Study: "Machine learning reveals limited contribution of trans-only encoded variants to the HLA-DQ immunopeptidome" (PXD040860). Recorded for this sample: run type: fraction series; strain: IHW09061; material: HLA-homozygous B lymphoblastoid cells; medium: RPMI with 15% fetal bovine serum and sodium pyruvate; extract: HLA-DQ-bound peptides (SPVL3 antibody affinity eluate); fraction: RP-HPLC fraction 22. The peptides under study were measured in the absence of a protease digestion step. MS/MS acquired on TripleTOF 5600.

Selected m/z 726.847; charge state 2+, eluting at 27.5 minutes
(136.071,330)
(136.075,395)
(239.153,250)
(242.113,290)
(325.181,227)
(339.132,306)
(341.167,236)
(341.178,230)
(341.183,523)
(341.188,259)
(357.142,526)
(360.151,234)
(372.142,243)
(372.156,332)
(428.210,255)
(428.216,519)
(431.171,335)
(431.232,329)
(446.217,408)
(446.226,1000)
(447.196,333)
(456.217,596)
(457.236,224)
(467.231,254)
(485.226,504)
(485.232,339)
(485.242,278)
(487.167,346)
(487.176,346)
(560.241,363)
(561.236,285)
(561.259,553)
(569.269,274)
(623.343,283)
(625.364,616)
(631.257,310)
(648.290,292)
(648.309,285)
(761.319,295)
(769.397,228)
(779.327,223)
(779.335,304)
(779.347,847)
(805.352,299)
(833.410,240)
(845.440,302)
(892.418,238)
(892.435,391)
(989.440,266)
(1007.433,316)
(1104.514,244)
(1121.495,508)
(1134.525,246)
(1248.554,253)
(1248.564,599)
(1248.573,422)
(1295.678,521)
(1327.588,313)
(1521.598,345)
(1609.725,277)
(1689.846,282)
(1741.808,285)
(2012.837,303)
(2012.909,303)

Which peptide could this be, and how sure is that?
DGAQLYMIDPSGVS (confident, 99%)

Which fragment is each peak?
imm. Y at 136.075, internal-PSG at 242.113, internal-PSGV at 341.178, internal-DPSG at 357.142, internal-MID at 360.151, b4+ at 372.156, y5-H2O+ at 428.216, y5+ at 446.226, a5+ at 457.236, b5-H2O+ at 467.231, b5+ at 485.232, y6+ at 561.259, b6-NH3+ at 631.257, b6+ at 648.290, b7-H2O+ at 761.319, b7+ at 779.335, y8+ at 805.352, b8+ at 892.418, b9-H2O+ at 989.440, b9+ at 1007.433, b10+ at 1104.514, b12+ at 1248.554

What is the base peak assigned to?
m/z: 446.226 | Ion: y5+ | Description: the last 5 residues (PSGVS), charge 1+

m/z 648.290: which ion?
The signal at m/z 648.290 is annotated b6+: the first 6 residues (DGAQLY), charge 1+.

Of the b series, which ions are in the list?
b4, b5, b6, b7, b8, b9, b10 and b12.

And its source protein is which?
Proteasome subunit alpha type-3 (PSMA3, P25788), residues 145 to 158.